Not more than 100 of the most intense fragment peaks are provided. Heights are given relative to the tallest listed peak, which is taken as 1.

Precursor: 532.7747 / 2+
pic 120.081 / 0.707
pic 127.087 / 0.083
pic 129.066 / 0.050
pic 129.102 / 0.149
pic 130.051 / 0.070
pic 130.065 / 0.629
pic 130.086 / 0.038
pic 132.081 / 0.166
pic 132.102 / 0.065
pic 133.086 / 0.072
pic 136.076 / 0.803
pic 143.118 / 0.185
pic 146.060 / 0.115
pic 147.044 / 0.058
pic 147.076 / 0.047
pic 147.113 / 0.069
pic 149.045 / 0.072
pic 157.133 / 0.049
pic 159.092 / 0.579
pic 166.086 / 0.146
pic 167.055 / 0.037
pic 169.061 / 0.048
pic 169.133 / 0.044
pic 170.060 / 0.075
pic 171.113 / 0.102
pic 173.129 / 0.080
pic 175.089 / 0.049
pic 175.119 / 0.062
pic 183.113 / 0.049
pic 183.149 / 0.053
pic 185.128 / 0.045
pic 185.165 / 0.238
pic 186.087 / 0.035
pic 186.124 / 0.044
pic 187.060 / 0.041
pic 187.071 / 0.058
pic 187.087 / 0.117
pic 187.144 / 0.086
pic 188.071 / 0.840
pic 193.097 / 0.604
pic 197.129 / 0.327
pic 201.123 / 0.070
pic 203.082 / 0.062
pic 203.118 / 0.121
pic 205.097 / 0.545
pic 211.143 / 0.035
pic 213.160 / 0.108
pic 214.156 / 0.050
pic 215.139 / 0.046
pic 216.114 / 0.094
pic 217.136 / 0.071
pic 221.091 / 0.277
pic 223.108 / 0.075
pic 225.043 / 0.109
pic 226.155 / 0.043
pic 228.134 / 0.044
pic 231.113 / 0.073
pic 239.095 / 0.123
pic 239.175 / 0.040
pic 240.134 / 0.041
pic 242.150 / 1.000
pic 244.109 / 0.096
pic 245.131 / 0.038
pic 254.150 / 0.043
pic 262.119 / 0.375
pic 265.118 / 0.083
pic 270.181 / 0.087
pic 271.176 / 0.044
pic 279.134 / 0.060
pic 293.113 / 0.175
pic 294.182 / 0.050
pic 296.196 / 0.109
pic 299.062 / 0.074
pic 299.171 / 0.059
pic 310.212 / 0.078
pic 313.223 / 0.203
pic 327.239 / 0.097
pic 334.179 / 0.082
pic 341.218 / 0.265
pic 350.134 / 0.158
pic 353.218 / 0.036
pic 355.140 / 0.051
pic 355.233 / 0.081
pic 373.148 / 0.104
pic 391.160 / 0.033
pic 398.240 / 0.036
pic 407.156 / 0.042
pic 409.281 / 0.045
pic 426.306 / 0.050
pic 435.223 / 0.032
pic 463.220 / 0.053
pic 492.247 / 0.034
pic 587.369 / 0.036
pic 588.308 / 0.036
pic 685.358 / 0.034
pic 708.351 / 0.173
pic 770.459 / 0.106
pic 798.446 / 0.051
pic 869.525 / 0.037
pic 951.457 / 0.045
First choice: GALVLGYEGW
Chance of being right: 99%
Intensity explained: 34%
Bond coverage: 6 of 9
Organism: Mus musculus
Measured neutral mass: 1063.535 Da
Cleavage: one end was not made by the enzyme
Order not fixed by the main ion series: G1-A2, L5-Y7
Fragment assignments: b(2) = 129.066 | immonium Y = 136.076 | immonium W = 159.092 | y(1)-H2O = 187.087 | y(1) = 205.097 | a(3) = 214.156 | b(3) = 242.150 | y(2)-H2O = 244.109 | y(2) = 262.119 | int. VLG = 270.181 | a(4) = 313.223 | int. LGY = 334.179 | b(4) = 341.218 | int. GYE = 350.134 | y(3)-H2O = 373.148 | y(3) = 391.160 | int. GYEG = 407.156 | int. LGYE = 463.220

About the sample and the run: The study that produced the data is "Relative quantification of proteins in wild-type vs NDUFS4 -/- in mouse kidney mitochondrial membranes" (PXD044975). Source species: Mus musculus. Recorded for this sample: material: kidney mitochondrial membranes; genotype: Ndufs4 knockout (-/-); health: Leigh syndrome model; time: age 4-5 weeks. Protease used: trypsin. The mass spectrometer used was Q Exactive HF, with HCD as the fragmentation method.